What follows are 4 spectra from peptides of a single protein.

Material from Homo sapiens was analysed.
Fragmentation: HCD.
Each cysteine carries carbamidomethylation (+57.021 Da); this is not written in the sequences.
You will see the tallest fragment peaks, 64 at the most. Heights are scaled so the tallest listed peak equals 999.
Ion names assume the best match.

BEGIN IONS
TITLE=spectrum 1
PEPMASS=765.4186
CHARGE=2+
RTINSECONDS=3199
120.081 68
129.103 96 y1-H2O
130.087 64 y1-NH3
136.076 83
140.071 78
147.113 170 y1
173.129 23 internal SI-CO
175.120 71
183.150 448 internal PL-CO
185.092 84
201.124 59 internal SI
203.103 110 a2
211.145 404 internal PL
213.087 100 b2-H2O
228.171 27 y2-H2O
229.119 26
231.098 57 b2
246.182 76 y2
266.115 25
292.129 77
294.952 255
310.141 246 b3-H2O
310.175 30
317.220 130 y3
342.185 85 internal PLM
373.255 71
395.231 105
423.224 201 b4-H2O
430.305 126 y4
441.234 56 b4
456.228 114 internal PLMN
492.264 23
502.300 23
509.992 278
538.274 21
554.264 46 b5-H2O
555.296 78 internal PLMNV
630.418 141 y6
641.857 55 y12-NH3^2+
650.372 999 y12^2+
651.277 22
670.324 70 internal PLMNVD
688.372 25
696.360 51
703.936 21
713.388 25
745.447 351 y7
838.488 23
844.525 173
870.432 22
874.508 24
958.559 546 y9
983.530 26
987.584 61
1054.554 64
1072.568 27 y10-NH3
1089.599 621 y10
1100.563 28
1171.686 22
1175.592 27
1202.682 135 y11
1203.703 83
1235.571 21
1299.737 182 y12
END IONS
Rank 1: ETPLMNVDSILAVK (prob. 99%)

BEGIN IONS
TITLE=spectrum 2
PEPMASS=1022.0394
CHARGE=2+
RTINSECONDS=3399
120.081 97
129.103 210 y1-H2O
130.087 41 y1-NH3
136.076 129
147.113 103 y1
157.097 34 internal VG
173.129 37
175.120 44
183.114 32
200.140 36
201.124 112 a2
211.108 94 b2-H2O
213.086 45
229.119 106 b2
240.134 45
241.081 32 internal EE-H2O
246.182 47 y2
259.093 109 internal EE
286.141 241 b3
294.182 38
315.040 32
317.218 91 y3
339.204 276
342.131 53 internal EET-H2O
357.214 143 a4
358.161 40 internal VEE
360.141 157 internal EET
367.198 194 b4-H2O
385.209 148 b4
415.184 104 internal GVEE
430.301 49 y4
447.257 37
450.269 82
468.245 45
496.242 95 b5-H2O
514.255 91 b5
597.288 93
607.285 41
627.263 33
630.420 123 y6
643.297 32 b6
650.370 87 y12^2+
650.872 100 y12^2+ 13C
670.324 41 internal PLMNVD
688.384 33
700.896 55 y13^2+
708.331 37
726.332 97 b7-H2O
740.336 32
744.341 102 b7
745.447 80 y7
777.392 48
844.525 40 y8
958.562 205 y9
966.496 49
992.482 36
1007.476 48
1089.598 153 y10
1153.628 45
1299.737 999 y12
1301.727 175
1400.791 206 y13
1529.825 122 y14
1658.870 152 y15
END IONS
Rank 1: EVGVEETPLMNVDSILAVK (prob. 99%)

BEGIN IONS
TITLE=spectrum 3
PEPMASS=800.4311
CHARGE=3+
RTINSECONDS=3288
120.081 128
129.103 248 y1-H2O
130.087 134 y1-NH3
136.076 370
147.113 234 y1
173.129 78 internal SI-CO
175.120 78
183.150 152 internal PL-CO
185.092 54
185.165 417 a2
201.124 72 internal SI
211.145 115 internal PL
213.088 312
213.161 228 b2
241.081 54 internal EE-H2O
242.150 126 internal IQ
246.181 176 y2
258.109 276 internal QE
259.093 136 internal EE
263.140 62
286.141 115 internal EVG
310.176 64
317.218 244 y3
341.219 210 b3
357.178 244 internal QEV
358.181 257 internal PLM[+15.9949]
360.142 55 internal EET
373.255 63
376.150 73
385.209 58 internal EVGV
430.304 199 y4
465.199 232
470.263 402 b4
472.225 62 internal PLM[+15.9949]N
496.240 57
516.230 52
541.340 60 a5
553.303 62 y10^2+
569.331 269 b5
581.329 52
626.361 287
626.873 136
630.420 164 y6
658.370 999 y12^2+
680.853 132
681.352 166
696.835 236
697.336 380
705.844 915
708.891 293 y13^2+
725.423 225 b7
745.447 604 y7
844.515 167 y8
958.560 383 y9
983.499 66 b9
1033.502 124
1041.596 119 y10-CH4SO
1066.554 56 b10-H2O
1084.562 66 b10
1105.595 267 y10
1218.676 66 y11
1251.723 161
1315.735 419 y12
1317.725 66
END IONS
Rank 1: VIQEVGVEETPLM[+15.9949]NVDSILAVK (prob. 99%)

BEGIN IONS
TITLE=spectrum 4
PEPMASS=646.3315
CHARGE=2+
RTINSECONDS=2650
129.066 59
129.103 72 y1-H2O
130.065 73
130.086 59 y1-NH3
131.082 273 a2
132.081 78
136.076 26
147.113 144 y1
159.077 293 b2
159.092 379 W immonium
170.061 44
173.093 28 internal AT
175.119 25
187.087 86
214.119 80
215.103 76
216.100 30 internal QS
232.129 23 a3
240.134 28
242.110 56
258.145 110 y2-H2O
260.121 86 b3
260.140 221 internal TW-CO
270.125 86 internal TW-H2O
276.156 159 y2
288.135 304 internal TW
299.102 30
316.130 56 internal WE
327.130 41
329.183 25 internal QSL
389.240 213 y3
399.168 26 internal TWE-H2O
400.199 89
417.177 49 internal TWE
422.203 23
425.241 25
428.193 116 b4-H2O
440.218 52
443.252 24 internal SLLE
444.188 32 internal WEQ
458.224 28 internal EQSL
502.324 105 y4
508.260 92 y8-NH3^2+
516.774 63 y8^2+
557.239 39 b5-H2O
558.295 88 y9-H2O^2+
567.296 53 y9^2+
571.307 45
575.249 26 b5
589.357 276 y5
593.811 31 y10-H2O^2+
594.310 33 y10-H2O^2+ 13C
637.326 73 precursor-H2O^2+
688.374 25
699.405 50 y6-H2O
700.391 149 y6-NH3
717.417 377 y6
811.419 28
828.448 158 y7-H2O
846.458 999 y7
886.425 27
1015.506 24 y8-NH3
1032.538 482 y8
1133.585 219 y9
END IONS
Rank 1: SATWEQSLLEK (prob. 99%)

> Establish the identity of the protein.
Interferon alpha-21 (IFNA21, P01568).

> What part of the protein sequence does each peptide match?
SATWEQSLLEK (97-107), VIQEVGVEETPLMNVDSILAVK (123-144), EVGVEETPLMNVDSILAVK (126-144), ETPLMNVDSILAVK (131-144).

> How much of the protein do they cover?
Coverage = 33/189 residues = 17%.